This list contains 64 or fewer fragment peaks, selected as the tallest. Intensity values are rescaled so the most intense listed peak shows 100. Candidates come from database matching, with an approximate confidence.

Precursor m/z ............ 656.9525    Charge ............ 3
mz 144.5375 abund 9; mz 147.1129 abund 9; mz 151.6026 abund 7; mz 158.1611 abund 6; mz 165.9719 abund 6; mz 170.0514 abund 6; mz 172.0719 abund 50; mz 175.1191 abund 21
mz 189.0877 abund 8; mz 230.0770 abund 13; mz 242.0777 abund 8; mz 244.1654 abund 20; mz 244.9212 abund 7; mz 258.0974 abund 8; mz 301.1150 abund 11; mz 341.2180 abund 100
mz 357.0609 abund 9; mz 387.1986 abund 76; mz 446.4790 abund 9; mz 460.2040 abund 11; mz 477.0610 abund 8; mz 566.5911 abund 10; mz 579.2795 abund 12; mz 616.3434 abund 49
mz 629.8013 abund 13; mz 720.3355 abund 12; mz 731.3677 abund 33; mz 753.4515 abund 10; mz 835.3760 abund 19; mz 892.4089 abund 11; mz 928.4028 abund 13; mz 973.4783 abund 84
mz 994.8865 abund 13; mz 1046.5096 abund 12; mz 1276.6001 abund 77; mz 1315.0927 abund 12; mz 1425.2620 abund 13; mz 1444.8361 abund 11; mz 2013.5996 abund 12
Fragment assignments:
mz,ion
1276.6001,y11
387.1986,y3
172.0719,b2
616.3434,y5
731.3677,y6
175.1191,y1
230.0770,internal-ND
629.8013,y11-H2O++
720.3355,y12++
1046.5096,y9
579.2795,y10-H2O++
301.1150,b3
Possible sequences:
  NGENDYTEDTVDTKPDR, 0.99
Mods: none; Precursor error: +0.6 ppm; Bonds covered: 9 of 16; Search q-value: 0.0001; Protein match: Roquin-2 (Rc3h2, P0C090); Residues: 1035-1051

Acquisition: The sample originates from Mus musculus. Experimental condition: material: RNA pull-down eluate from differentiated neuronal cell lysate; extract: desthiobiotinylated RNA affinity purification. The proteins had been digested by trypsin. Spectra from Q Exactive HF. Fragment peaks have been charge-reduced to 1+ wherever their charge could be determined.